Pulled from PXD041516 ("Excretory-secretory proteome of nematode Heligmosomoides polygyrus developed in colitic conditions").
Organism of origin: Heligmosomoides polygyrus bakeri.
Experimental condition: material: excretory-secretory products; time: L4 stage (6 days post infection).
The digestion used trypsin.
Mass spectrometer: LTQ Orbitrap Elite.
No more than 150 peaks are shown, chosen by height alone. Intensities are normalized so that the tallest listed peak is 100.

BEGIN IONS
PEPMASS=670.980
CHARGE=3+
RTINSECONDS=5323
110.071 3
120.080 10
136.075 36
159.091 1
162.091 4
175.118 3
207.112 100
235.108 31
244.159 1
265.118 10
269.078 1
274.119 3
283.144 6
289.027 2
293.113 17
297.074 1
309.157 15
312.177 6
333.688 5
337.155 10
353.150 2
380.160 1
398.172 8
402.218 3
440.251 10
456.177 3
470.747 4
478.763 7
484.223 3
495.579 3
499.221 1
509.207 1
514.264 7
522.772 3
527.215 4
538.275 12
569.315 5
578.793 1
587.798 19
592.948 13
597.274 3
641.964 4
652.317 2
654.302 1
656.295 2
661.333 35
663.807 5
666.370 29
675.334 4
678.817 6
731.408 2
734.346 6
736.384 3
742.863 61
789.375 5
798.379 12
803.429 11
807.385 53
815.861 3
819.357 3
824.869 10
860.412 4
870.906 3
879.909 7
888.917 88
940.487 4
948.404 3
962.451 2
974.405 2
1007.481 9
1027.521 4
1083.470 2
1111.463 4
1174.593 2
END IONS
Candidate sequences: {"SFYEYFFSHHPEHRK": "99%"}
Modified residues: none; Molecular formula: C96H123N25O24; Calculated mass: 2009.9173 Da; Cleavages seen: 11 of 14; From protein: Myoglobin-1 (myb-1, G3C8V8); Protein positions: 49-63; Precursor neutral mass: 2009.918 Da
Assigned peaks:
- Imm-H, 110.07
- Imm-F, 120.08
- Imm-Y, 136.08
- a2, 207.11
- b2, 235.11
- internal YE-CO, 265.12
- internal YE, 293.11
- y5++, 333.69
- b3-H2O, 380.16
- b3, 398.17
- y6++, 402.22
- internal YEY, 456.18
- y7++, 470.75
- a4, 499.22
- b4-H2O, 509.21
- y8++, 514.26
- b4, 527.22
- y4, 569.32
- y9-H2O++, 578.79
- y9++, 587.80
- y13+++, 592.95
- y10++, 661.33
- y5, 666.37
- y11-NH3++, 734.35
- y11++, 742.86
- y12-H2O++, 798.38
- y6, 803.43
- y12++, 807.39
- y13-H2O++, 879.91
- y13++, 888.92
- y7, 940.49
- y14++, 962.45
- y8, 1027.52
- y9, 1174.59